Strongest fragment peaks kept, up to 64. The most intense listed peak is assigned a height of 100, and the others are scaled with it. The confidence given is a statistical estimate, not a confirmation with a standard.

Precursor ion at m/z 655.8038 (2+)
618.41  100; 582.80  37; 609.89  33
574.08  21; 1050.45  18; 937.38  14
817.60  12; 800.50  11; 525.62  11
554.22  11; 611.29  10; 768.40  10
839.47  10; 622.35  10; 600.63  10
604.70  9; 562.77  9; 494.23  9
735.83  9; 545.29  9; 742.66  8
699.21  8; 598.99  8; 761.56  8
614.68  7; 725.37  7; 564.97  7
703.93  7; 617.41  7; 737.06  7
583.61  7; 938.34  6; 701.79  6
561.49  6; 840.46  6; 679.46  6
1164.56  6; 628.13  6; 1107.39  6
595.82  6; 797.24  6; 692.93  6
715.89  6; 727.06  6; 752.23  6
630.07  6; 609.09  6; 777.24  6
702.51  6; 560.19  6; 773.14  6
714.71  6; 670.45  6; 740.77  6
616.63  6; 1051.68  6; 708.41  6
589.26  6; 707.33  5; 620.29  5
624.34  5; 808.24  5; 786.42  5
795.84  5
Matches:
1. DASGYKWELNAG (99%)
Formula: C58H83N15O20 | Calculated mass: 1309.5939 Da | Precursor mass error: -0.6 ppm | Bonds covered: 7 of 11 | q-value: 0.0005 | Protein: Threonine--tRNA ligase, cytoplasmic (ths1, P87144) | Location: 493-504 | Taxon: Schizosaccharomyces pombe | Precursor neutral mass: 1309.593 Da | Residues the ladder does not order: D1-A2, S3-Y5, W7-E8
Peak identities: 494.23 is b5 | 562.77 is y10++ | 582.80 is b10++ | 618.41 is b11++ | 622.35 is b6 | 800.50 is y7-NH3 | 817.60 is y7 | 937.38 is b8 | 938.34 is b8 iso1 | 1050.45 is b9 | 1164.56 is b10

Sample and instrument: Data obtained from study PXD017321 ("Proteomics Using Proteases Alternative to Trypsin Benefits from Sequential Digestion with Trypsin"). Source species: Schizosaccharomyces pombe OY26. The sample: strain: oy26; material: whole cell lysate; extract: in-gel digest with AspN. Protein digestion was performed with Asp-N. For these measurements the instrument was LTQ Orbitrap Elite and fragmentation was done by CID. Fragments were measured at unit resolution, so match them within 0.5 m/z.